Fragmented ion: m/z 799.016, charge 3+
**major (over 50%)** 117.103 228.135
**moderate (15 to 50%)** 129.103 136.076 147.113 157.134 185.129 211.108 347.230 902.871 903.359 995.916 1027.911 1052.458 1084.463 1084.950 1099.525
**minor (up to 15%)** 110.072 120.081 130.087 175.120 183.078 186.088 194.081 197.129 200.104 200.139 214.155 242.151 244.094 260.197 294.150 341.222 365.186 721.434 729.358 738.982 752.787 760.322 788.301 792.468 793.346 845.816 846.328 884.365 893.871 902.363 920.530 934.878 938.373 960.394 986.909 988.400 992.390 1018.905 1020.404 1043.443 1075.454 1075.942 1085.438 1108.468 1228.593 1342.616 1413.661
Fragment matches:
129.103 y(1)-H2O
130.087 y(1)-NH3
136.076 immonium Y
147.113 y(1)
200.139 a(2)
211.108 b(2)-NH3
228.135 b(2)
242.151 internal-ALG
294.150 y(2)
341.222 b(3)
365.186 y(3)
729.358 y(7)-CH4SO
793.346 y(7)
884.365 y(16) 2+
934.878 y(17) 2+
960.394 y(18)-CH4SO 2+
992.390 y(18) 2+
995.916 y(19)-CH4SO 2+
1018.905 y(19)-H2O 2+
1027.911 y(19) 2+
1052.458 y(20)-CH4SO 2+
1075.454 y(20)-H2O 2+
1075.942 y(20)-NH3 2+
1084.463 y(20) 2+
Rank 1: VQLADTYMSQAALGDANQDAM(+15.99)K with a potassium ion in place of a proton (+37.956 Da) (unlocalised)
Probability: 40%
Competing matches: n/a
Neutral mass: 2394.026 Da

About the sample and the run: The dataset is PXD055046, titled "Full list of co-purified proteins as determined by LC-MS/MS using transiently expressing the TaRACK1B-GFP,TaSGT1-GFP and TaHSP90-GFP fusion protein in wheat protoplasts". organism=Triticum aestivum. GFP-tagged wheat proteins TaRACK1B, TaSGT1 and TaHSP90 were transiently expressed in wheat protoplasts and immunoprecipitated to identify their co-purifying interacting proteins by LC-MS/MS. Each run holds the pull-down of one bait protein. The sample: material: protoplasts; genotype: transient expression of TaSGT1-GFP; treatment: bait TaSGT1-GFP; time: 16 h after transfection; extract: immunoprecipitation eluate. Proteins were digested with trypsin. Method used for fragmentation: HCD.